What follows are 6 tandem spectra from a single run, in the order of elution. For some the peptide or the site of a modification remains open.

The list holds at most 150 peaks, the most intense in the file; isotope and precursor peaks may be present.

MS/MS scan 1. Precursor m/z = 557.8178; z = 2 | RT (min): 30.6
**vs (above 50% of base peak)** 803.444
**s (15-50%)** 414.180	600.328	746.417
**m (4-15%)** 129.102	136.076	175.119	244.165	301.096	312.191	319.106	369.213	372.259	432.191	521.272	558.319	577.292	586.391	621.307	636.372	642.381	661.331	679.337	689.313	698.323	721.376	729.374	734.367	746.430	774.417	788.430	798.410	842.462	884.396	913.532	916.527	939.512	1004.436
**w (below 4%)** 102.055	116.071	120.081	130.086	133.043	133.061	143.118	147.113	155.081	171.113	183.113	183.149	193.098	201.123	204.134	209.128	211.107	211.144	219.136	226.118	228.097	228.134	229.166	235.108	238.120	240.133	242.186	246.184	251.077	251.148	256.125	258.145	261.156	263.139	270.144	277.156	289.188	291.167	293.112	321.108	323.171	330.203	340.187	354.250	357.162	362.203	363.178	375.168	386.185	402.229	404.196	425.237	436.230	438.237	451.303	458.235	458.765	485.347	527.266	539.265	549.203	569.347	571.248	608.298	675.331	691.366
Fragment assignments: y(1) +K (147.11), y(2) +P (244.17), y(3) +K (372.26), y(4) +I (485.35), y(5) +T (586.39), y(6) +C(+57.02) (746.42), y(7) +G (803.44), y(7)²⁺ (402.23), y(8) +L (916.53), y(8)²⁺ (458.77), b(3) +(+27.99)-GLL (312.19), b(4) +G (369.21), y(1)-H2O (129.10), y(1)-NH3 (130.09), y(3)-H2O (354.25), a(2) (171.11), internal-GC(+57.02)T-H2O (301.10), internal-GC(+57.02)T (319.11), internal-C(+57.02)TI (375.17), internal-LGC(+57.02)T (432.19), imm C(cam) (133.04)
Suggested sequence: (+27.99)-GLLGC(+57.02)TIKPK
Confidence: fairly confident, 85%
Not ruled out: none of these [doubtful, 15%]
Protein: Ribulose bisphosphate carboxylase large chain (rbcL, P00877)

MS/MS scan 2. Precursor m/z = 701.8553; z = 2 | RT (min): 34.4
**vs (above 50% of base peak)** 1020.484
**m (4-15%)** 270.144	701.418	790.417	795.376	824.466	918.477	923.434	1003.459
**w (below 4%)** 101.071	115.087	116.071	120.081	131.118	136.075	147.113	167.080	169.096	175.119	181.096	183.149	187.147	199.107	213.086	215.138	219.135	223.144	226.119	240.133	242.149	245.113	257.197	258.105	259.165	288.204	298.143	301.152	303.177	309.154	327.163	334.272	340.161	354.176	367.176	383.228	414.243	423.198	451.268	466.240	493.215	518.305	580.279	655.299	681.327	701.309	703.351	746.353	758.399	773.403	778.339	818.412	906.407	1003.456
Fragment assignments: y(1) +R (175.12), y(2) +Q (303.18), y(3) +Y (466.24), y(4) +N (580.28), y(5) +T (681.33), y(6) +N (795.38), y(7) +Q (923.43), y(8) +P (1020.48), b(2) +(+27.99)-LG (199.11), b(3) +A (270.14), b(4) +I (383.23), y(6)-NH3 (778.34), y(7)-NH3 (906.41), y(8)-NH3 (1003.46), b(2)-H2O (181.10), a(3) (242.15), internal-PQ (226.12), internal-PQN (340.16), imm Q (101.07), imm Y (136.08)
Suggested sequence: (+27.99)-LGAIPQNTNYQR
Confidence: fairly confident, 85%
Not ruled out: none of these [doubtful, 15%]

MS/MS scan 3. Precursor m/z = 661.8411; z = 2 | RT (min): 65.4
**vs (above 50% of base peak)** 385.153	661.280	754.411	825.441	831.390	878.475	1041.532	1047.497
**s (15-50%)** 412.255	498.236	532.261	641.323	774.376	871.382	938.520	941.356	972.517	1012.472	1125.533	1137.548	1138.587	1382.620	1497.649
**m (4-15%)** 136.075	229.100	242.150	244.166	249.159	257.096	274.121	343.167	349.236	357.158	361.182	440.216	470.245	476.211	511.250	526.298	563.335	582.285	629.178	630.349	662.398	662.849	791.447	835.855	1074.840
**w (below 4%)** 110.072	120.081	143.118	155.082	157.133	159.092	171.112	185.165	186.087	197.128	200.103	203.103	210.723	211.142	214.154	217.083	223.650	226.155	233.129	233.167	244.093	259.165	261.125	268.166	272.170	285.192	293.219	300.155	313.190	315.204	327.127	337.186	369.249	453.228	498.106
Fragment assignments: y(2) +PK (244.17), y(3) +A (315.20), y(4) +P (412.26), y(5) +N (526.30), y(6) +D (641.32), y(7) +I (754.41), y(8) +A (825.44), y(9) +L (938.52), b(2) +C(+39.99)I (257.10), b(3) +Q (385.15), b(4) +L (498.24), y(2)-H2O (226.16), a(2) (229.10), a(3) (357.16), a(4) (470.25), internal-AID (300.16), internal-DNP (327.13), internal-IDNP (440.22)
Suggested sequence: C(+39.99)IQLAIDNPAPK
Confidence: leaning, 75%
Not ruled out: none of these [doubtful, 25%]

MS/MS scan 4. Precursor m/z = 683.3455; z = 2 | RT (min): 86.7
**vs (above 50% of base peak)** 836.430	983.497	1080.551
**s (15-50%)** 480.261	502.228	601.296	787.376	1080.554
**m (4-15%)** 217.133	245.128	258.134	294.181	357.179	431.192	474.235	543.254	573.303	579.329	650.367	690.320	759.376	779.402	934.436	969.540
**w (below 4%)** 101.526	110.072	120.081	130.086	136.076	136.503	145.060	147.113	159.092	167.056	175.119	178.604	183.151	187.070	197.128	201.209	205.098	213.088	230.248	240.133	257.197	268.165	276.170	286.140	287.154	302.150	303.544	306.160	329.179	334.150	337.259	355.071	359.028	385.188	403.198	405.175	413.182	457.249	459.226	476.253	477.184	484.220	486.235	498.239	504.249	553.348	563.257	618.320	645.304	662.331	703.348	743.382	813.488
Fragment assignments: nothing assigned
Suggested sequence: none found

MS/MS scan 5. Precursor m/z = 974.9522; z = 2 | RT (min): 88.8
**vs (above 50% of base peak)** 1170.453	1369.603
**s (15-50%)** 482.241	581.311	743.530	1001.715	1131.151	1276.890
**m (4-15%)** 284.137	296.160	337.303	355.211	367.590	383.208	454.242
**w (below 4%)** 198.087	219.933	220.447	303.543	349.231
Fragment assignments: y(11) (1170.45), b(3) +(+27.99)-GLP (296.16), b(4) +W (482.24), b(5) +V (581.31), a(4) (454.24), internal-PW (284.14), internal-PWV (383.21)
Suggested sequence: (+27.99)-GLPWVVVGDENYGEGSSR
Confidence: tentative, 40%
Not ruled out: none of these [tentative, 60%]

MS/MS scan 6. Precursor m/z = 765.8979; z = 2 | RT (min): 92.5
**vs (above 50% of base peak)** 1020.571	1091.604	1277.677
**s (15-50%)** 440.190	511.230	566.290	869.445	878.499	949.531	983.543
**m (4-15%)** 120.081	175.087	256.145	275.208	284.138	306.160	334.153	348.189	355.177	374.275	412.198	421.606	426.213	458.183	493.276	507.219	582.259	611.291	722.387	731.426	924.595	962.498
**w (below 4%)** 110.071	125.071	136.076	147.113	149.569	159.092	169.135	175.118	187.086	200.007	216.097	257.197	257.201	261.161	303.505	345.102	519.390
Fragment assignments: y(1) +K (147.11), y(2) +K (275.21), y(3) +V (374.28), y(6) +LED (731.43), y(7) +F (878.50), y(8) +A (949.53), y(9) +A (1020.57), y(10) +A (1091.60), y(11) +W (1277.68), b(4) (440.19), b(5) +A (511.23), b(6) +A (582.26), y(2)-H2O (257.20), a(4) (412.20), internal-PW-CO (256.15), internal-FL (261.16), internal-PW (284.14), internal-APW (355.18), internal-APWA (426.21), imm F (120.08), imm W (159.09)
Suggested sequence: (+27.99)-GAPWAAAFLEDVKK
Confidence: fairly confident, 85%
Not ruled out: none of these [doubtful, 15%]
Protein: Uncharacterized protein (CHLRE_13g581600v5, A8HTX7)

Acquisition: The sample material stems from Chlamydomonas reinhardtii. Sample conditions: material: cells, membrane-enriched pellet; treatment: UV-B; time: 16 h; medium: High Salt Medium. The protease used was trypsin. The instrument used was Q Exactive HF.